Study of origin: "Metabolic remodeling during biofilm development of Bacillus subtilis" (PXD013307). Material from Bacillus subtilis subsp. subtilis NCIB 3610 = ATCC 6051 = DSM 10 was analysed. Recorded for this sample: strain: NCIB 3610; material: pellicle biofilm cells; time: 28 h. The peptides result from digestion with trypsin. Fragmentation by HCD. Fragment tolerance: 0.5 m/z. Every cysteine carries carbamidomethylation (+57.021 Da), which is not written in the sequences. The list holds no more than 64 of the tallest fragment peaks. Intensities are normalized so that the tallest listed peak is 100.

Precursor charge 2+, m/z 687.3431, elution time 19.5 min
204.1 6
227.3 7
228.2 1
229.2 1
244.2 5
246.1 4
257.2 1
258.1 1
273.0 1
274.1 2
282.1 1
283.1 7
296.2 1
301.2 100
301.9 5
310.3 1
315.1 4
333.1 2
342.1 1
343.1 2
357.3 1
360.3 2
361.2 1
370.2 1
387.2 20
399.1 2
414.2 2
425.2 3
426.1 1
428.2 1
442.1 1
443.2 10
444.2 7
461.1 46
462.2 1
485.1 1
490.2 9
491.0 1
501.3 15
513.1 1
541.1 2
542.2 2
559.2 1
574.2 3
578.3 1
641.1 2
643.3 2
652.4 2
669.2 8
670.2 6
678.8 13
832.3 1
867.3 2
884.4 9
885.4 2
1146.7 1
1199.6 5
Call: RAGQEVQDISDR (confidence 0.90)
Mods: none | Calculated mass: 1372.6695 Da | Precursor error: +1.6 ppm | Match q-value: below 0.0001 | Protein: Guanosine import ATP-binding protein NupO (nupO, O05253) | Location: 116-127 | Organism: Bacillus subtilis
Marked peaks: 884.4 (b8), 490.2 (y4), 574.2 (y10²⁺), 542.2 (b5), 867.3 (b8-NH3), 641.1 (b6), 885.4 (b8 iso1), 491.0 (y4 iso1)